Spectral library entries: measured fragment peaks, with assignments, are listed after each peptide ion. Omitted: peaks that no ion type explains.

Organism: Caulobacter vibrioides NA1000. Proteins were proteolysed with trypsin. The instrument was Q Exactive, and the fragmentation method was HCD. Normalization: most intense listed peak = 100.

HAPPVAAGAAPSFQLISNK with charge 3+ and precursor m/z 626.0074
130.086 : 19% y1-NH3
147.112 : 27% y1
169.097 : 6% int AP
185.092 : 10% int PS
200.103 : 12% int AAG
201.123 : 12% int IS
287.161 : 26% b6++
294.181 : 6% int PPV
322.679 : 50% b7++
348.187 : 12% y3
351.189 : 100% b8++
386.708 : 18% b9++
502.279 : 17% b5
517.288 : 42% y9++
573.311 : 49% b6
701.373 : 39% b8
843.448 : 27% b10
849.491 : 11% y7
1033.570 : 86% y9
1104.611 : 6% y10
Assignment confidence: 0.99

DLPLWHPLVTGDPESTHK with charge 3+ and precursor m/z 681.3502
147.113 : 8% y1
159.092 : 13% imm(W)
183.149 : 19% int LP-CO
201.123 : 100% a2
211.143 : 19% int LP
229.117 : 16% b2
324.146 : 16% int WH
349.676 : 30% y6++
397.222 : 10% int PLW
534.284 : 28% int PLWH
605.315 : 12% y16+++
698.346 : 61% y6
802.399 : 10% y14++
859.436 : 9% b7
870.392 : 10% y8
907.463 : 42% y16++
971.441 : 24% y9
1070.505 : 12% y10
1280.649 : 28% y12
Assignment confidence: 0.99

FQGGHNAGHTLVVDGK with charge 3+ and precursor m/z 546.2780
120.081 : 100% imm(F)
129.102 : 49% y1-H2O
130.087 : 13% y1-NH3
147.113 : 17% y1
186.088 : 19% int QG
186.124 : 12% y2-H2O
187.108 : 11% y2-NH3
204.134 : 80% y2
252.109 : 11% int HN
259.108 : 23% b2-NH3
276.135 : 29% b2
319.162 : 30% y3
418.231 : 20% y4
517.296 : 10% y5
630.383 : 11% y6
672.345 : 11% y14-H2O++
672.840 : 18% y14-NH3++
681.350 : 47% y14++
731.428 : 15% y7
Assignment confidence: 0.99

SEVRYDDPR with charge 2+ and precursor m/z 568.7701
102.055 : 1% imm(E)
112.086 : 2% imm(R-NH3)
158.092 : 1% y1-NH3
175.118 : 13% y1
217.081 : 1% b2
254.160 : 3% y2-H2O
255.143 : 3% y2-NH3
272.170 : 100% y2
750.341 : 3% b6
865.365 : 45% b7
Assignment confidence: 0.98

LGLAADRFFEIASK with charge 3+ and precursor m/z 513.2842
120.081 : 13% imm(F)
129.102 : 31% y1-H2O
130.086 : 19% y1-NH3
143.118 : 26% a2
147.112 : 38% y1
157.133 : 26% int LA-CO
171.112 : 35% b2
185.128 : 21% int LA
216.133 : 16% y2-H2O
234.144 : 54% y2
242.150 : 4% int GLA
284.196 : 10% b3
305.180 : 31% y3
418.265 : 22% y4
499.274 : 4% y8++
592.307 : 31% y10++
618.821 : 3% y11-H2O++
627.825 : 59% y11++
684.369 : 30% y12++
703.871 : 9% y13-H2O++
712.879 : 100% y13++
1120.576 : 8% b10
Assignment confidence: 0.99